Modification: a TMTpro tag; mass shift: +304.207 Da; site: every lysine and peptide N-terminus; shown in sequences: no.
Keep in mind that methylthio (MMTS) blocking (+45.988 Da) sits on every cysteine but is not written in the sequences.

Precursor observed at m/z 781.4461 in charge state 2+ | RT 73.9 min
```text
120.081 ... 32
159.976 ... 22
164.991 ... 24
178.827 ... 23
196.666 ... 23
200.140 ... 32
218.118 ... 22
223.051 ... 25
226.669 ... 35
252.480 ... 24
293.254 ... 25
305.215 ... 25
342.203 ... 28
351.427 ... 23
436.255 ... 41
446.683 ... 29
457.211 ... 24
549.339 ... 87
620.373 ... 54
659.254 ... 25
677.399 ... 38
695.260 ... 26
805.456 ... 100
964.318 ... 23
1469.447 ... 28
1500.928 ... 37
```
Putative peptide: MIAGQVLDINLA, likely, 75%
Measured neutral mass: 1560.878 Da
Assigned peaks:
436.255	b1
549.339	b2
620.373	b3
677.399	b4
805.456	b5
342.203	int(LDI)
305.215	cleaved tag

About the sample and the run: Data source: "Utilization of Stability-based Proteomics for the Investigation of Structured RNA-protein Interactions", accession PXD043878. This one is from Homo sapiens. The sample: strain: LNCaP; material: nuclear lysate. enzyme=trypsin. Precursors were fragmented using HCD; instrument: Orbitrap Exploris 480.